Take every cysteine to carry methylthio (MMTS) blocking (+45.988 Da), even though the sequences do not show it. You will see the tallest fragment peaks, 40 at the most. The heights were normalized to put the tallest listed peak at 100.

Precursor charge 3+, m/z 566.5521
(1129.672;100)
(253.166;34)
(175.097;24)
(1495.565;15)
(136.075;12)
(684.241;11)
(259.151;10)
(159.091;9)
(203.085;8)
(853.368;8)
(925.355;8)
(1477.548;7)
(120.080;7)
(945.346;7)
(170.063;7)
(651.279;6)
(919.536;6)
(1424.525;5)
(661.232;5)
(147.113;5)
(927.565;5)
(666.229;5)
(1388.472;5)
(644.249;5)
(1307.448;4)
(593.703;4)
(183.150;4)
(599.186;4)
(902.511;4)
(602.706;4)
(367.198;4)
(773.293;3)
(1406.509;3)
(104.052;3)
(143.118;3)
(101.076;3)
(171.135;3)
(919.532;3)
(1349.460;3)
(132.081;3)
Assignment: AMAVVGWGDECQGYK and a calcium ion in place of two protons (+37.947 Da), position not fixed by the fragments
Match probability: 90%
Protein match: Vitellogenin (EOD39_12989, A0A662YPP2); Protein positions: 1225-1239; Observed mass: 1696.634 Da
What each peak is:
(1129.672;100) (unassigned)
(253.166;34) (unassigned)
(175.097;24) (unassigned)
(1495.565;15) (y(13))
(136.075;12) (imm(Y))
(684.241;11) (unassigned)
(259.151;10) (unassigned)
(159.091;9) (imm(W))
(203.085;8) (b(2))
(853.368;8) (unassigned)
(925.355;8) (b(9))
(1477.548;7) (y(13)-H2O)
(120.080;7) (unassigned)
(945.346;7) (unassigned)
(170.063;7) (unassigned)
(651.279;6) (unassigned)
(919.536;6) (unassigned)
(1424.525;5) (y(12))
(661.232;5) (unassigned)
(147.113;5) (y(1))
(927.565;5) (unassigned)
(666.229;5) (unassigned)
(1388.472;5) (b(13))
(644.249;5) (y(5))
(1307.448;4) (y(11)-H2O)
(593.703;4) (unassigned)
(183.150;4) (unassigned)
(599.186;4) (unassigned)
(902.511;4) (unassigned)
(602.706;4) (unassigned)
(367.198;4) (y(3))
(773.293;3) (y(6))
(1406.509;3) (y(12)-H2O)
(104.052;3) (imm(M))
(143.118;3) (unassigned)
(101.076;3) (unassigned)
(171.135;3) (unassigned)
(919.532;3) (unassigned)
(1349.460;3) (unassigned)
(132.081;3) (unassigned)

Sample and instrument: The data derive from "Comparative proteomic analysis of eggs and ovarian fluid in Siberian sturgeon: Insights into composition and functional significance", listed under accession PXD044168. Sampled organism(s): Acipenser baerii. The protein sample was treated with trypsin for digestion. The experiment used Orbitrap Exploris 480 as its mass spectrometer.